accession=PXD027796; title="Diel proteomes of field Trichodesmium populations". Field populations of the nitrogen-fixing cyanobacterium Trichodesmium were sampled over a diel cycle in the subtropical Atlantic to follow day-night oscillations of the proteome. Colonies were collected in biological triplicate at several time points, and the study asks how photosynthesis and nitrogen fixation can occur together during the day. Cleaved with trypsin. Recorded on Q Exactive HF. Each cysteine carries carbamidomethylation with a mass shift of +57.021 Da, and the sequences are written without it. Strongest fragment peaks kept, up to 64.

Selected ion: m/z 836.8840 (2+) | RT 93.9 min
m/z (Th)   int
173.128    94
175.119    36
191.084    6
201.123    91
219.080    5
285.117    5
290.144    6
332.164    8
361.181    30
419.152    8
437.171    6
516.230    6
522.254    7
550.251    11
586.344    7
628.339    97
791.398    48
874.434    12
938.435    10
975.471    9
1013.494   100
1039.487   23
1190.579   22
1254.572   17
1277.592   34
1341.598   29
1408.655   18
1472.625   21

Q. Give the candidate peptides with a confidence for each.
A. TVMSGGTTM[Oxidation]YPGIADR
Posterior probability: 99%

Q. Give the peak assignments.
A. y6 (628.34), a2 (173.13), b2 (201.12), y7 (791.40), y1 (175.12), y3 (361.18), y13 (1341.60), y9 (1039.49), y12-CH4SO (1190.58), y14 (1472.63), y12 (1254.57), y8-CH4SO (874.43), y8 (938.44), b3 (332.16), int(MS-CO) (191.08), y2 (290.14), int(MS) (219.08)

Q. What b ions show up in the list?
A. b2 and b3.

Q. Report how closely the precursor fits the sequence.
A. The calculated value is m/z 836.8871, and the resulting error is -3.7 ppm.